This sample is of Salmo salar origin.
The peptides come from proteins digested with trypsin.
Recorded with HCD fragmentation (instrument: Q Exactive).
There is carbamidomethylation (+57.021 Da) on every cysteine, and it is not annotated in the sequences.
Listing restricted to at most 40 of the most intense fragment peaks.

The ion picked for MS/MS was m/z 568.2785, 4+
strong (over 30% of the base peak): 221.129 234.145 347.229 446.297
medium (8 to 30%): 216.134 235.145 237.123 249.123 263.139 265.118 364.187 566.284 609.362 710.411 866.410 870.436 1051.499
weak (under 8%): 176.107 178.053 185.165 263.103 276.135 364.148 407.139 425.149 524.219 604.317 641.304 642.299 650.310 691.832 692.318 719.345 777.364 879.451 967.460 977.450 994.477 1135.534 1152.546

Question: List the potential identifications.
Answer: {"TFDGKRFDFQGTCTYVLSK": "99%"}

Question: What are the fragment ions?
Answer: 216.134: y2-H2O+, 221.129: a2+, 234.145: y2+, 235.145: int. YV-CO, 237.123: int. TY-CO, 249.123: b2+, 263.103: int. FD, 263.139: int. YV, 265.118: int. TY, 276.135: int. FQ, 347.229: y3+, 364.148: b3+, 364.187: int. TYV, 407.139: int. CTY-H2O, 425.149: int. CTY, 446.297: y4+, 524.219: int. CTYV, 609.362: y5+, 641.304: b11-H2O++, 650.310: b11++, 691.832: b12-H2O++, 692.318: b12-NH3++, 710.411: y6+, 870.436: y7+, 967.460: b8+